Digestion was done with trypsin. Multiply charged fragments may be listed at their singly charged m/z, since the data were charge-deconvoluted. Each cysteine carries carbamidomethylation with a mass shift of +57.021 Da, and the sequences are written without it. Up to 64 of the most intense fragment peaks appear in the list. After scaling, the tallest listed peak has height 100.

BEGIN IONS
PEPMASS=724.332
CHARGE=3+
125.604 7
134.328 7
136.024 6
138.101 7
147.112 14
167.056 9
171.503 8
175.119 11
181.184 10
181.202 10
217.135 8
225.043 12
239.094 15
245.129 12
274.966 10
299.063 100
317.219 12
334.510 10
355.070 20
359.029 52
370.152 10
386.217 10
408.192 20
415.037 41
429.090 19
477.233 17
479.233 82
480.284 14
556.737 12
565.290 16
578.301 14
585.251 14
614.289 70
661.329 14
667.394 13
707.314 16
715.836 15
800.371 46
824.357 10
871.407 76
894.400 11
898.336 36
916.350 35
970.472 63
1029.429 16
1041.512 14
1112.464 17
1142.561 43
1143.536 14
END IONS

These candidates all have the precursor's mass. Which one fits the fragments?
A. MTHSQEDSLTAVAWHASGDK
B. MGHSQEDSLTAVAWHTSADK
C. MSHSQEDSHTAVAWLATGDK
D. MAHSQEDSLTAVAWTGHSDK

MTHSQEDSLTAVAWHASGDK, option A.

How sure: 0.99
What each peak is: 147.112 (y_1+); 370.152 (b_3+); 477.233 (y_5+); 556.737 (b_10-H2O++); 585.251 (b_5+); 614.289 (y_6+); 800.371 (y_7+); 871.407 (y_8+); 898.336 (b_8-H2O+); 916.350 (b_8+); 970.472 (y_9+); 1029.429 (b_9+); 1041.512 (y_10+); 1112.464 (b_10-H2O+); 1142.561 (y_11+)